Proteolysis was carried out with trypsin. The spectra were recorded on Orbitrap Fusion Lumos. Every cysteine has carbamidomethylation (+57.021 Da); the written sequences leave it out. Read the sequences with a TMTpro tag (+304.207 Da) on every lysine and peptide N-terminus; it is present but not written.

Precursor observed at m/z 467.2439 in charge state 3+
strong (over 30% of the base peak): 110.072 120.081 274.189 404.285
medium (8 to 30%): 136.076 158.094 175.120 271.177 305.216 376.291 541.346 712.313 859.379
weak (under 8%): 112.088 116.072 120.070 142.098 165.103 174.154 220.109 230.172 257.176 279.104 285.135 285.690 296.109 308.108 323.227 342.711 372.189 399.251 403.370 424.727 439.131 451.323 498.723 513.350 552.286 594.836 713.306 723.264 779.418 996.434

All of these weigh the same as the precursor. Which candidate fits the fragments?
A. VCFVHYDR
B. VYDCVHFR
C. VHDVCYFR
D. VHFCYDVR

Choice D (VHFCYDVR). Ion types: b and y; matched: 4 for A, 4 for B, 7 for C and 11 for D.

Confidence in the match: 99%
Peak identities:
mz,ion
175.120,y1
274.189,y2
552.286,y4
712.313,y5
859.379,y6
996.434,y7
498.723,y7(2+)
404.285,b1
541.346,b2
271.177,b2(2+)
424.727,b4(2+)
158.094,y1-17
372.189,y3-17
376.291,a1
513.350,a2
285.135,HF internal
308.108,FC internal
439.131,CYD internal
110.072,immonium H
112.088,immonium R-17
120.081,immonium F
136.076,immonium Y
305.216,whole tag